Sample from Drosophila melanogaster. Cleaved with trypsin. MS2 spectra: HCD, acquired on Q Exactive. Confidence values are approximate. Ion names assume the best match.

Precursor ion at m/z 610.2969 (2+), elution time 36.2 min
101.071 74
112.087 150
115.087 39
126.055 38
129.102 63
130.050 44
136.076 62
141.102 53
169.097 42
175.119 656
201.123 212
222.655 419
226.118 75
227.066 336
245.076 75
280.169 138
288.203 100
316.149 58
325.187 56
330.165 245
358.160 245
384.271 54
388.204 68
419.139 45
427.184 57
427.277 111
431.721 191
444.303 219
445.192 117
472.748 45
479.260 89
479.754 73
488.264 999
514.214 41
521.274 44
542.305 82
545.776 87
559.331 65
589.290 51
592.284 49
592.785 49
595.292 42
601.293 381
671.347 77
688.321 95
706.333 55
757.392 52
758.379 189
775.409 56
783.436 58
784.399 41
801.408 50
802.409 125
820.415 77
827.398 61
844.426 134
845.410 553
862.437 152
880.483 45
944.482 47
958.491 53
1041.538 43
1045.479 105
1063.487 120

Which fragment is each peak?
y1	175.119
y3	444.303
y4	559.331
y6	775.409
y6++	388.204
y7	862.437
y7++	431.721
y8++	488.264
y9++	545.776
b1	130.050
b2	245.076
b3	358.160
b4	445.192
b9	1045.479
y3-NH3	427.277
y4-NH3	542.305
y5-NH3	671.347
y6-H2O	757.392
y6-NH3	758.379
y7-H2O	844.426
y7-NH3	845.410
y8-NH3	958.491
y8-H2O++	479.260
y8-NH3++	479.754
b2-H2O	227.066
b4-H2O	427.184
b5-H2O	514.214
a3	330.165
p-H2O++	601.293
internal-IS	201.123
internal-DIS	316.149
internal-SSED	419.139
imm. R-NH3	112.087

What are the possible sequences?
(ac)-SDISSEDLRR - 99%

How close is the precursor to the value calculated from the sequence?
Error -3.9 ppm vs. calculated m/z 610.2993.

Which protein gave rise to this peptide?
LD45195p (Non2, Q9VZY0), residues 2 to 11.

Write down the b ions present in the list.
b1, b2, b3, b4 and b9.

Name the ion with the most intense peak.
The peak at m/z 488.264 is assigned to y8++, which represents the last 8 residues (ISSEDLRR), charge 2+.